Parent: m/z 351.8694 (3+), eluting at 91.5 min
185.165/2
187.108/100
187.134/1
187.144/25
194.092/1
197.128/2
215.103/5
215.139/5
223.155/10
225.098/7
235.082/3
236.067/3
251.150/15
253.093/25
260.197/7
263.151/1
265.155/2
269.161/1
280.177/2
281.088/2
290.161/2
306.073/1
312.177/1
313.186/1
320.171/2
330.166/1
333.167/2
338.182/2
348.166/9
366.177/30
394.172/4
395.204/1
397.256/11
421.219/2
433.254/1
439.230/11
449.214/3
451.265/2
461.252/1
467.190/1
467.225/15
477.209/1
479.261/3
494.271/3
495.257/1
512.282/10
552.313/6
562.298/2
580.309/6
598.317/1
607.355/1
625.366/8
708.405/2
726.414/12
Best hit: DVITLDHIK
Probability: 99%
Other candidates: n/a
Molecular formula: C47H80N12O15
Calculated monoisotopic mass: 1052.5866 Da
Precursor error: -0.2 ppm
Share of listed intensity explained: 79%
Bonds covered: 6 of 8
Protein: Adenosylhomocysteinase (ahcY, Q8KEG8)
Taxon: Chlorobaculum tepidum
Residues whose order the peaks leave open: D1-V2, I8-K9
Assignments:
a2 187.11
int(IT-CO) 187.14
int(IT-H2O) 197.13
b2 215.10
int(IT) 215.14
int(HI-CO) 223.16
int(DH-CO) 225.10
int(HI) 251.15
int(DH) 253.09
y2 260.20
y5 2+ 313.19
int(TLD) 330.17
int(LDH) 366.18
y3 397.26
int(TLDH) 467.23
int(LDHI) 479.26
y4-H2O 494.27
y4-NH3 495.26
y4 512.28
y5-H2O 607.36
y5 625.37
y6-H2O 708.41
y6 726.41

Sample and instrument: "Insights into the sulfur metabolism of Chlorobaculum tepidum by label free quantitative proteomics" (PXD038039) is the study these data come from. Species: Chlorobaculum tepidum TLS. Sample conditions: material: whole cell lysate; time: 20 hours post incubation. The peptides result from digestion with trypsin. Fragmentation mode: HCD.